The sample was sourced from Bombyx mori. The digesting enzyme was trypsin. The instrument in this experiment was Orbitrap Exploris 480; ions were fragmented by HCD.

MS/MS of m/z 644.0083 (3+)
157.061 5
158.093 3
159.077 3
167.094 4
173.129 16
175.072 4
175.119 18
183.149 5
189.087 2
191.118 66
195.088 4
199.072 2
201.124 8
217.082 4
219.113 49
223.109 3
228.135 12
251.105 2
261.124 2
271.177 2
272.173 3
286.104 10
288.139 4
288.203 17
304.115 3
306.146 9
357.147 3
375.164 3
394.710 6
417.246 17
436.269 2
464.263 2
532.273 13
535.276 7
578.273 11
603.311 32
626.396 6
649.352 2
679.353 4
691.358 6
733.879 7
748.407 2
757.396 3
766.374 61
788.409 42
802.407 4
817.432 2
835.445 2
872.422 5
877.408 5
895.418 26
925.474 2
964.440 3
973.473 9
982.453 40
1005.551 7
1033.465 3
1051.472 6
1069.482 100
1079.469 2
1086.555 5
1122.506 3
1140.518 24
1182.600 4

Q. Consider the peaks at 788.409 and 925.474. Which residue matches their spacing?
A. That is a gap of 137.065, so it matches histidine (H) (residue mass 137.059).

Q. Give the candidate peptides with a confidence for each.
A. INVHGGAVSLGHPIGMSGAR
Probability: 0.99

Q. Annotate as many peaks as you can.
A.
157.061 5 unassigned
158.093 3 y1-NH3
159.077 3 unassigned
167.094 4 unassigned
173.129 16 unassigned
175.072 4 unassigned
175.119 18 y1
183.149 5 unassigned
189.087 2 unassigned
191.118 66 unassigned
195.088 4 unassigned
199.072 2 unassigned
201.124 8 unassigned
217.082 4 unassigned
219.113 49 unassigned
223.109 3 unassigned
228.135 12 b2
251.105 2 unassigned
261.124 2 unassigned
271.177 2 unassigned
272.173 3 unassigned
286.104 10 unassigned
288.139 4 unassigned
288.203 17 unassigned
304.115 3 unassigned
306.146 9 unassigned
357.147 3 unassigned
375.164 3 unassigned
394.710 6 y8(2+)
417.246 17 unassigned
436.269 2 a4
464.263 2 b4
532.273 13 unassigned
535.276 7 y17(3+)
578.273 11 y6
603.311 32 unassigned
626.396 6 unassigned
649.352 2 b7
679.353 4 unassigned
691.358 6 y7
733.879 7 y16(2+)
748.407 2 b8
757.396 3 unassigned
766.374 61 unassigned
788.409 42 y8
802.407 4 y17(2+)
817.432 2 b9-H2O
835.445 2 b9
872.422 5 unassigned
877.408 5 unassigned
895.418 26 unassigned
925.474 2 y9
964.440 3 unassigned
973.473 9 unassigned
982.453 40 unassigned
1005.551 7 b11
1033.465 3 unassigned
1051.472 6 unassigned
1069.482 100 unassigned
1079.469 2 unassigned
1086.555 5 unassigned
1122.506 3 unassigned
1140.518 24 unassigned
1182.600 4 y12
Likely co-fragmented peptide: FASSEYADELR, 2+, precursor 644.30. Ions: b2 219.113, y2 288.203, b3 306.146, y3 417.246, y4 532.273, y5 603.311, y6 766.374, y7 895.418, y8 982.453, y9 1069.482, y10 1140.518